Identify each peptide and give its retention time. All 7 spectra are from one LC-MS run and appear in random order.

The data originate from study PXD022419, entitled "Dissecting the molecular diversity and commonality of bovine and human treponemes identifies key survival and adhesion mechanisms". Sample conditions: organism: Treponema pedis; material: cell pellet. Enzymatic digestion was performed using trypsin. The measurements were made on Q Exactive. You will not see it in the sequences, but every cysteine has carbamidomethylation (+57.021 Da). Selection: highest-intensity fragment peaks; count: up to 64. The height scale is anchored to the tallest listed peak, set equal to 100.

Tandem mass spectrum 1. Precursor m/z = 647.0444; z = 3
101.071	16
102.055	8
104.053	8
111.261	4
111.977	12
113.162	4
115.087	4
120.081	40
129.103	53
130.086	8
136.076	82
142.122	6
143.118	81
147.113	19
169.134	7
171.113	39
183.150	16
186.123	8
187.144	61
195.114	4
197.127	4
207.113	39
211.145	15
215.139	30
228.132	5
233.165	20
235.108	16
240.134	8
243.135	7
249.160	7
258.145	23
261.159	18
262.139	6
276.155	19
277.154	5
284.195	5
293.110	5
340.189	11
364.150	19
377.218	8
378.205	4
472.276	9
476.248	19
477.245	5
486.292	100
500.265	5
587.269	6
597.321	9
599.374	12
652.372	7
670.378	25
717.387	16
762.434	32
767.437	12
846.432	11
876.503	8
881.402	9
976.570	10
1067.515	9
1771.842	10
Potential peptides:
* AVLEKEPPVTIYLPLEK, high
Fragment ions:
m/z 102.055: immonium E
m/z 129.103: y1-H2O
m/z 130.086: y1-NH3
m/z 136.076: immonium Y
m/z 143.118: a2
m/z 147.113: y1
m/z 169.134: internal PV-CO
m/z 171.113: b2
m/z 183.150: internal LP-CO
m/z 187.144: internal TI-CO
m/z 195.114: internal PP
m/z 197.127: internal PV
m/z 211.145: internal LP
m/z 215.139: internal TI
m/z 243.135: internal LE
m/z 249.160: internal IY-CO
m/z 258.145: y2-H2O
m/z 276.155: y2
m/z 277.154: internal IY
m/z 284.195: b3
m/z 340.189: internal PLE
m/z 378.205: internal TIY
m/z 486.292: y4
m/z 599.374: y5
m/z 652.372: b6-H2O
m/z 670.378: b6
m/z 762.434: y6
m/z 767.437: b7
m/z 876.503: y15-NH3++
m/z 976.570: y8
Eluted at 54.4 min

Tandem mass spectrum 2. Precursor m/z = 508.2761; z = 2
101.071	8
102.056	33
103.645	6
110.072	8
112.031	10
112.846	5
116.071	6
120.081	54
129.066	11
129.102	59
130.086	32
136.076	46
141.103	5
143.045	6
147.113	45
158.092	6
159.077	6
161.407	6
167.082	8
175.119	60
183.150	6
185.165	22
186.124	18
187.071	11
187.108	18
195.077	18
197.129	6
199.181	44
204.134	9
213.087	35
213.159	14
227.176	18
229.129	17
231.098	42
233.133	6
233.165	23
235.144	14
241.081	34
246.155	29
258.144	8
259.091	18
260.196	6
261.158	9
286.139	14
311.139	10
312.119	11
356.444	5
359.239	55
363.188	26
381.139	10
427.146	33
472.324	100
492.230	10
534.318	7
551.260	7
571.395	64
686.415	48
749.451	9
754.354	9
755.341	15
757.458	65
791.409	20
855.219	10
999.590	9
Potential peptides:
* EEADVLIAR, high
Fragment ions:
m/z 102.056: a1
m/z 158.092: y1-NH3
m/z 159.077: internal AD-CO
m/z 175.119: y1
m/z 185.165: internal VL-CO
m/z 187.071: internal AD
m/z 199.181: internal LI-CO
m/z 213.159: internal VL
m/z 227.176: internal LI
m/z 229.129: y2-NH3
m/z 231.098: a2
m/z 241.081: b2-H2O
m/z 246.155: y2
m/z 259.091: b2
m/z 286.139: internal ADV
m/z 312.119: b3-H2O
m/z 359.239: y3
m/z 427.146: b4-H2O
m/z 472.324: y4
m/z 571.395: y5
m/z 686.415: y6
m/z 757.458: y7
Eluted at 35.5 min

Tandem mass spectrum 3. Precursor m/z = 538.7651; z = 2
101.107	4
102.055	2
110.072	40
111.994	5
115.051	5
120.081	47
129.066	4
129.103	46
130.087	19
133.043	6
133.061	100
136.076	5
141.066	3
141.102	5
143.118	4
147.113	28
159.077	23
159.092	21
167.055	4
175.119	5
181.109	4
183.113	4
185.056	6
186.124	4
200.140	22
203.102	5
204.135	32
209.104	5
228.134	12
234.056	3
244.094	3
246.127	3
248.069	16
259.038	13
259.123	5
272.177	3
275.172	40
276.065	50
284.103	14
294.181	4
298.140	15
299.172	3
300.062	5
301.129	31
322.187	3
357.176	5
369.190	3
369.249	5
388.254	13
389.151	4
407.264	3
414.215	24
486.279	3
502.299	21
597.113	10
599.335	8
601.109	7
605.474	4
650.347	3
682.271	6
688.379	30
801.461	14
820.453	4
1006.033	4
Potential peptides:
* DCLWNIAGK, high
Fragment ions:
m/z 101.107: immonium K
m/z 129.103: y1-H2O
m/z 130.087: y1-NH3
m/z 133.043: immonium C(cam)
m/z 147.113: y1
m/z 159.092: immonium W
m/z 186.124: y2-H2O
m/z 204.135: y2
m/z 248.069: a2
m/z 275.172: y3
m/z 276.065: b2
m/z 299.172: internal NIA
m/z 388.254: y4
m/z 389.151: b3
m/z 414.215: internal LWN
m/z 502.299: y5
m/z 688.379: y6
m/z 801.461: y7
Eluted at 48.9 min

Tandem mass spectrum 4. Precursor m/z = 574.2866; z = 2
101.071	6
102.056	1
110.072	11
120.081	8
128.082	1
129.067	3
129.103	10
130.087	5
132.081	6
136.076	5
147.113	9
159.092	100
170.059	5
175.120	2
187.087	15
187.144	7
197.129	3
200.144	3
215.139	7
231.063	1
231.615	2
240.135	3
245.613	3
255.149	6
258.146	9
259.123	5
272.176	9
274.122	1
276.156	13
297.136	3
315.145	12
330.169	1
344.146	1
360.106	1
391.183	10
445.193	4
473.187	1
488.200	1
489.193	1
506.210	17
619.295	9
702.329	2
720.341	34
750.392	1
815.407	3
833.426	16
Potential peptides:
* GAWLTIDDEK, high
Fragment ions:
m/z 101.071: a2
m/z 102.056: immonium E
m/z 129.067: b2
m/z 129.103: y1-H2O
m/z 130.087: y1-NH3
m/z 147.113: y1
m/z 159.092: immonium W
m/z 187.144: internal LT-CO
m/z 197.129: internal LT-H2O
m/z 215.139: internal LT
m/z 231.063: internal DD
m/z 258.146: y2-H2O
m/z 276.156: y2
m/z 297.136: b3-H2O
m/z 315.145: b3
m/z 330.169: internal TID
m/z 344.146: internal IDD
m/z 360.106: internal DDE
m/z 391.183: y3
m/z 445.193: internal TIDD
m/z 473.187: internal IDDE
m/z 488.200: y4-H2O
m/z 506.210: y4
m/z 619.295: y5
m/z 702.329: y6-H2O
m/z 720.341: y6
m/z 833.426: y7
Eluted at 44.7 min

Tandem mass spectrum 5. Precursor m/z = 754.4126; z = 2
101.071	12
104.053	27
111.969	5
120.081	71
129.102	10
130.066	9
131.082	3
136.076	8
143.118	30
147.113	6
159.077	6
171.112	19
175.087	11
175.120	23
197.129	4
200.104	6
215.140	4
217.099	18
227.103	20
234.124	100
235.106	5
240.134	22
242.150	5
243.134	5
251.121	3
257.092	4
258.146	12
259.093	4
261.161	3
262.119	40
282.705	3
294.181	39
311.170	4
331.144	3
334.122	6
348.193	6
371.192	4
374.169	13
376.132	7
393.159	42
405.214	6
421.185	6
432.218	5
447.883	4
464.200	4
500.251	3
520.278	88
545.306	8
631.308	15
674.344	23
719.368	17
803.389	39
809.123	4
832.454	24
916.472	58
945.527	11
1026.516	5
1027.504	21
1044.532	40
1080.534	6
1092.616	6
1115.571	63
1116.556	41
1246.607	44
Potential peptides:
* GLSASFIIAQPEFK, high
Fragment ions:
m/z 101.071: immonium Q
m/z 120.081: immonium F
m/z 129.102: y1-H2O
m/z 143.118: a2
m/z 147.113: y1
m/z 171.112: b2
m/z 240.134: b3-H2O
m/z 258.146: b3
m/z 294.181: y2
m/z 311.170: b4-H2O
m/z 348.193: internal SFI
m/z 374.169: internal PEF
m/z 405.214: y3-H2O
m/z 520.278: y4
m/z 631.308: y5-NH3
m/z 719.368: y6
m/z 832.454: y7
m/z 945.527: y8
m/z 1092.616: y9
Further peaks fit a co-eluting peptide: NFMAQLEELQER, 2+, precursor 754.37. Ions: y1 175.120, b2 262.119, b3 393.159, y3 432.218, y4 545.306, y5 674.344, y6 803.389, y7 916.472, y8 1044.532, y9 1115.571, y10 1246.607
Eluted at 57.6 min

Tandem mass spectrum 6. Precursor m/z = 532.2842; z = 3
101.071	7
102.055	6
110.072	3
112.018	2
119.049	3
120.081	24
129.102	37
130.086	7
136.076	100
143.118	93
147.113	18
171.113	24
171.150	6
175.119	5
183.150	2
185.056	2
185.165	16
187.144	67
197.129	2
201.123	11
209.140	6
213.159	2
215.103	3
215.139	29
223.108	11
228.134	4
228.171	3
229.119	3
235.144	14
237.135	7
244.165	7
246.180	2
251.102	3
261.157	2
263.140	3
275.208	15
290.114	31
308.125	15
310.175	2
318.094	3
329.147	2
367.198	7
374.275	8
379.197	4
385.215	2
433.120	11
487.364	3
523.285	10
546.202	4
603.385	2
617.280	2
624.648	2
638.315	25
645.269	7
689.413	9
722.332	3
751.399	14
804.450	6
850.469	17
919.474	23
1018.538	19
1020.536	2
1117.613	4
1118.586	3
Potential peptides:
* GLGSYVVDDSDIVKK, high
Fragment ions:
m/z 129.102: y1-H2O
m/z 130.086: y1-NH3
m/z 136.076: immonium Y
m/z 143.118: a2
m/z 147.113: y1
m/z 171.113: b2
m/z 185.165: internal IV-CO
m/z 201.123: internal DI-CO
m/z 213.159: internal IV
m/z 215.103: internal VD
m/z 223.108: internal SY-CO
m/z 228.134: b3
m/z 228.171: internal VK
m/z 229.119: internal DI
m/z 235.144: internal YV-CO
m/z 251.102: internal SY
m/z 263.140: internal YV
m/z 275.208: y2
m/z 290.114: internal GSY-H2O
m/z 308.125: internal GSY
m/z 318.094: internal DDS
m/z 374.275: y3
m/z 433.120: internal DDSD
m/z 487.364: y4
m/z 689.413: y6
m/z 804.450: y7
m/z 919.474: y8
m/z 1018.538: y9
m/z 1117.613: y10
Eluted at 40.8 min

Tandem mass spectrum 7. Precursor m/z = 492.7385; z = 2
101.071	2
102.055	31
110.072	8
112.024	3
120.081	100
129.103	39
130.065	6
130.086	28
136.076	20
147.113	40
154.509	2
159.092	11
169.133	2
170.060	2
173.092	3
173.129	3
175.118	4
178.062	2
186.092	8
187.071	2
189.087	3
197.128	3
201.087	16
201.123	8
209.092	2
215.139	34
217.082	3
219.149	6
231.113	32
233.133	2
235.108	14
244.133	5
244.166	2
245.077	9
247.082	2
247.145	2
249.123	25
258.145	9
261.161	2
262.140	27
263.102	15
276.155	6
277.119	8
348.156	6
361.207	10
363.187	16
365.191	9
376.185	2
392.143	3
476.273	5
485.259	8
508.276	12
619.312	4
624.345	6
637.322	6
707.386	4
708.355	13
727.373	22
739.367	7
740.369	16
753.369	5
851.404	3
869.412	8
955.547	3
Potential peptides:
* EFAEFVDK, high
Fragment ions:
m/z 102.055: a1
m/z 120.081: immonium F
m/z 129.103: y1-H2O
m/z 130.086: y1-NH3
m/z 147.113: y1
m/z 173.092: internal AE-CO
m/z 201.087: internal AE
m/z 219.149: internal FV-CO
m/z 244.133: y2-H2O
m/z 247.145: internal FV
m/z 249.123: a2
m/z 262.140: y2
m/z 277.119: b2
m/z 348.156: b3
m/z 361.207: y3
m/z 376.185: internal EFV
m/z 508.276: y4
m/z 619.312: y5-H2O
m/z 637.322: y5
m/z 708.355: y6
Eluted at 39.6 min